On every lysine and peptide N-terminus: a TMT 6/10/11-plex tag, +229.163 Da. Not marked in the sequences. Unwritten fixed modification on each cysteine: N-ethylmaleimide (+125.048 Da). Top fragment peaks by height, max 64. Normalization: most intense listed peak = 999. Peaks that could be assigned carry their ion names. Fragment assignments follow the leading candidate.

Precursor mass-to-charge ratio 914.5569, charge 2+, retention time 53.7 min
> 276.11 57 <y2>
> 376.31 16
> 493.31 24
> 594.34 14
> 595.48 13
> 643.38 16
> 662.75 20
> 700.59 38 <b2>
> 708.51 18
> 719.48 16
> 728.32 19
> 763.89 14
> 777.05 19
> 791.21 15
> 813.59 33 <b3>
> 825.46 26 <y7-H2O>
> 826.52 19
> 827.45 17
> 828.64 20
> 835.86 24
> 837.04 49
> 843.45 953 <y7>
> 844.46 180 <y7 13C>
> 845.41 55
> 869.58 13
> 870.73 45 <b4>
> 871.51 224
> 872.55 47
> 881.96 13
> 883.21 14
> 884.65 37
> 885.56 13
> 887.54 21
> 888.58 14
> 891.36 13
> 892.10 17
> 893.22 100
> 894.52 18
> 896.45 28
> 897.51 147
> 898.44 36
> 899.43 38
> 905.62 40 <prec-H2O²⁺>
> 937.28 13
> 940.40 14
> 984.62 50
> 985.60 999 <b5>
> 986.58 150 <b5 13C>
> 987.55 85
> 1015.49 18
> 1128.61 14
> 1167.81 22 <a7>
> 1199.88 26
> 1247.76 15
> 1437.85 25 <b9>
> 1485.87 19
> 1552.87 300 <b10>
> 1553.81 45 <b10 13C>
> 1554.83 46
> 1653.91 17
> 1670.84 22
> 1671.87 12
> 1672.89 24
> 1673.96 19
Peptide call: IKLGDPLLEDTR
Match probability: 99%
Mods: only the fixed ones | Molecular formula: C76[13C]8H144N18[15N]2O24 | Mass error: +6.6 ppm | Source protein: 4-trimethylaminobutyraldehyde dehydrogenase (Aldh9a1, Q9JLJ2) | Residues: 315-326 | Taxon: Mus musculus | Measured neutral mass: 1827.099 Da | Order taken from the database: I1-K2, P6-E9, T11-R12

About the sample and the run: Organism(s): Mus musculus. The study developed a mass spectrometric method to detect selenium incorporated into proteins in place of sulfur, focusing on thermogenic adipose tissue in mice. It examined facultative selenocysteine incorporation at cysteine sites such as UCP1 C253 and the effect of dietary selenium supplementation. The proteins underwent trypsin digestion. For these measurements the instrument was LTQ Orbitrap Velos and fragmentation was done by CID. Fragment tolerance: 0.5 m/z.